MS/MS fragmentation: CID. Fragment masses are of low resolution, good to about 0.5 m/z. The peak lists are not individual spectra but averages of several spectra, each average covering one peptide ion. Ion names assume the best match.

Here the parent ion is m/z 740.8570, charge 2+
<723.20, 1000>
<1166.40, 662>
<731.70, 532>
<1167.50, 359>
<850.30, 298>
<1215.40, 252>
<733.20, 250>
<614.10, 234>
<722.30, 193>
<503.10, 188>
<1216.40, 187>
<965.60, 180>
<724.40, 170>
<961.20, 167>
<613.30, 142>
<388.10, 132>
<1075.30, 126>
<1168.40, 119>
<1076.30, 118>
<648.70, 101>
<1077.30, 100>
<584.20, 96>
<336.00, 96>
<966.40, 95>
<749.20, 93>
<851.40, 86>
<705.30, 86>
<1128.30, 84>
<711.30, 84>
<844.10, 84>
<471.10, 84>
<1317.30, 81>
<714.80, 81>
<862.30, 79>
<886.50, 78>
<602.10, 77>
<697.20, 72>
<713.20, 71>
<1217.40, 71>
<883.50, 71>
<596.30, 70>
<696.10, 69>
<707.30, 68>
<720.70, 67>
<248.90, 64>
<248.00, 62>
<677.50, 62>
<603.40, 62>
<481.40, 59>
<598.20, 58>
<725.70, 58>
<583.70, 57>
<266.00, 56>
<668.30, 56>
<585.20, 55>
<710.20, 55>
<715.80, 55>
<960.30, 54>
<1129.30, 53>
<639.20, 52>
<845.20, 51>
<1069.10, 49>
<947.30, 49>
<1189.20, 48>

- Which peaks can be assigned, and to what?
  388.10 [y3], 503.10 [y4], 602.10 [y5], 749.20 [y6], 850.30 [y7], 1128.30 [y9], 1215.40 [y10], 266.00 [b2], 584.20 [y5-H2O], 947.30 [y8-H2O], 248.00 [b2-H2O], 248.90 [b2-NH3], 336.00 [b3-NH3], 614.10 [b5-NH3], 862.30 [b7-NH3], 960.30 [b8-H2O], 961.20 [b8-NH3], 1075.30 [b9-H2O], 731.70 [precursor-H2O++], 851.40 [y7 isotope], 1129.30 [y9 isotope], 1216.40 [y10 isotope]

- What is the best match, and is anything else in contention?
  QHSYDTFVDLQK
Confidence in the match: secure, 99%
Other possibilities: nothing close

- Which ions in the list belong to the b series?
  b2.

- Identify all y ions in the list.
  y3, y4, y5, y6, y7, y9 and y10.

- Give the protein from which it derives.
  Glutamate receptor ionotropic, NMDA 2B (Grin2b, Q00960), residues 1301 to 1312.